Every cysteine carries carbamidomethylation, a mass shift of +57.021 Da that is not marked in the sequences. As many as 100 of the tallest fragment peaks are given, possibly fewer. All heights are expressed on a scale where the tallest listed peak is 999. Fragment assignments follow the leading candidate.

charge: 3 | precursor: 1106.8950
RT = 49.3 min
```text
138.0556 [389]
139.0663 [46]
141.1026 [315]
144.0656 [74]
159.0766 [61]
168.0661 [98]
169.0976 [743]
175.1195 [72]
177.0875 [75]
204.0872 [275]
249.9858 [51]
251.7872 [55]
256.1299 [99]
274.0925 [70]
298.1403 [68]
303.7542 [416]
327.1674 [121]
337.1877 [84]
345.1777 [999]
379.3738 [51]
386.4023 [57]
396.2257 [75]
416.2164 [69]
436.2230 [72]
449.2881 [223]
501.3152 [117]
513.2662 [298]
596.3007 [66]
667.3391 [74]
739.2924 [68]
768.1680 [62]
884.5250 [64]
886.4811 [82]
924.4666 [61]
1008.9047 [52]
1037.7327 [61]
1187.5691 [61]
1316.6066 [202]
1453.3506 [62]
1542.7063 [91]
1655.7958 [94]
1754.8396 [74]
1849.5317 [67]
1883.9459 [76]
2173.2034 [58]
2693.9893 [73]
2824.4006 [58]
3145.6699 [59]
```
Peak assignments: {"177.0875": "y2+ +SA", "345.1777": "y4+ +PA", "416.2164": "y5+ +A", "513.2662": "y6+ +P", "449.2881": "b4+", "886.4811": "b8+", "1187.5691": "b11+ +GED", "1316.6066": "b12+ +E", "1542.7063": "b14+ +PE", "1655.7958": "b15+ +L", "1754.8396": "b16+ +V", "159.0766": "y2-H2O+", "327.1674": "y4-H2O+", "256.1299": "int PAS", "298.1403": "int AEP", "337.1877": "int PAPA", "396.2257": "int PVGAA"}
Candidate peptides:
* VLVHPPQDGEDEPELVQKEPVGAAAAEPAPASA (probable, 90%)
Modified residues: none
Precursor error: +6.5 ppm
Bonds covered: 11 of 32
Source protein: ATP-dependent Clp protease proteolytic subunit (CLPP, F6UF15)
Protein positions: 338-370
Residues the ladder does not order: V1-H4, P5-D8, G9-D11, P13-E14, Q17-E27, P30-A31, S32-A33

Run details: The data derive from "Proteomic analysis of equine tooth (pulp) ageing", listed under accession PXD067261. Origin (species): Equus caballus. Digest: trypsin. The peptides were measured on Q Exactive HF.